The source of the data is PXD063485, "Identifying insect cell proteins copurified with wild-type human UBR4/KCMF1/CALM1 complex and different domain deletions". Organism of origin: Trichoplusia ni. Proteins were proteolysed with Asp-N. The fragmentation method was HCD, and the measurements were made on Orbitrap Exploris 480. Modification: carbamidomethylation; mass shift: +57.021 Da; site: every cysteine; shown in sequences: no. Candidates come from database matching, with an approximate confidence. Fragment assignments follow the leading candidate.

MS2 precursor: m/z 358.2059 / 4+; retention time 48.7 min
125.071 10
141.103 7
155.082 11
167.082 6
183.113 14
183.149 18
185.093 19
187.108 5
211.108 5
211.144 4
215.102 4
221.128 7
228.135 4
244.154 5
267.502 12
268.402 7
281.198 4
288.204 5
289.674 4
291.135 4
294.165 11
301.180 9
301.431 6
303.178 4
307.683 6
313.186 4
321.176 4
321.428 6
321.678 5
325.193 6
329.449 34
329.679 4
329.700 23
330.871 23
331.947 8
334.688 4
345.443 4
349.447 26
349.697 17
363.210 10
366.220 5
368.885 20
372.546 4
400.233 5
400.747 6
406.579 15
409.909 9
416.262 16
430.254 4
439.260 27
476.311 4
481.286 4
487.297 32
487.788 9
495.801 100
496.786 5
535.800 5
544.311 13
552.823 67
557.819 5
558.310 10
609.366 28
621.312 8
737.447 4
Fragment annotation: 183.149 (PL-CO internal) | 185.093 (a_2) | 211.144 (PL internal) | 228.135 (LN internal) | 244.154 (y_4^2) | 288.204 (y_2) | 329.449 (y_11^4) | 329.700 (y_11^4 isotope) | 330.871 (y_8^3) | 368.885 (y_9^3) | 406.579 (y_10^3) | 416.262 (y_3) | 481.286 (LNPR internal) | 487.297 (y_4) | 495.801 (y_8^2) | 544.311 (y_9-NH3^2) | 552.823 (y_9^2) | 609.366 (y_10^2) | 737.447 (y_6)
Proposed sequence: DPLNPRLHAQRL
How sure: confident, 99%
Formula: C62H104N22O17; Theoretical neutral mass: 1428.7950 Da; Precursor error: -0.3 ppm; Matched intensity: 56%; Bonds covered: 8 of 11; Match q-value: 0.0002; Protein's organism: Trichoplusia ni; Measured neutral mass: 1428.794 Da; Residues whose order the peaks leave open: P5-R6, L7-H8, R11-L12